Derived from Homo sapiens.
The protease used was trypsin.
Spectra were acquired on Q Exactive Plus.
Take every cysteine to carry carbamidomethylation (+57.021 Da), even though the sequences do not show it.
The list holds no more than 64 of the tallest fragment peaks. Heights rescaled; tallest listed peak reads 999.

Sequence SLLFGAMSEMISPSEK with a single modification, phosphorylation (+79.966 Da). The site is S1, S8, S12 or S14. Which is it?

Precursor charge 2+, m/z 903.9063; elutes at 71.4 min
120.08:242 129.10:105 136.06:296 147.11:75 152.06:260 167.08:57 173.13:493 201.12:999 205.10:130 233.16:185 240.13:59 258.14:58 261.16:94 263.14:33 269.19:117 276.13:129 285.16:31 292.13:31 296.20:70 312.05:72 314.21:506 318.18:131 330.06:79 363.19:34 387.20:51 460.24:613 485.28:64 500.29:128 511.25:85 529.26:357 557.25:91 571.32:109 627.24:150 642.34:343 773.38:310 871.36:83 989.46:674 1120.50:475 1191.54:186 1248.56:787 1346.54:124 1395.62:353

A modification at S12 accounts for y3 at 363.19 and y4 at 460.24, whereas one at S14 does not. Supporting ion data: y5 at 627.24 and y7 at 871.36. Fit: S12, not S8. The modification must be on S12, not on S1, to fit b2 at 201.12, b3 at 314.21 and y5 at 627.24. Modification site S12, peptide SLLFGAMSEMIS(+79.97)PSEK.

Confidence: firm, 99%
Fragment annotation: 120.08 immonium F; 129.10 y1-H2O; 147.11 y1; 173.13 a2; 201.12 b2; 205.10 internal FG; 233.16 internal LF-CO; 258.14 y2-H2O; 261.16 internal LF; 276.13 internal FGA; 296.20 b3-H2O; 314.21 b3; 318.18 internal LFG; 363.19 y3; 460.24 y4; 500.29 b5-H2O; 529.26 y5-H3PO4; 571.32 b6-H2O; 627.24 y5; 642.34 y6-H3PO4; 773.38 y7-H3PO4; 871.36 y7; 989.46 y9-H3PO4; 1120.50 y10-H3PO4; 1191.54 y11-H3PO4; 1248.56 y12-H3PO4; 1346.54 y12; 1395.62 y13-H3PO4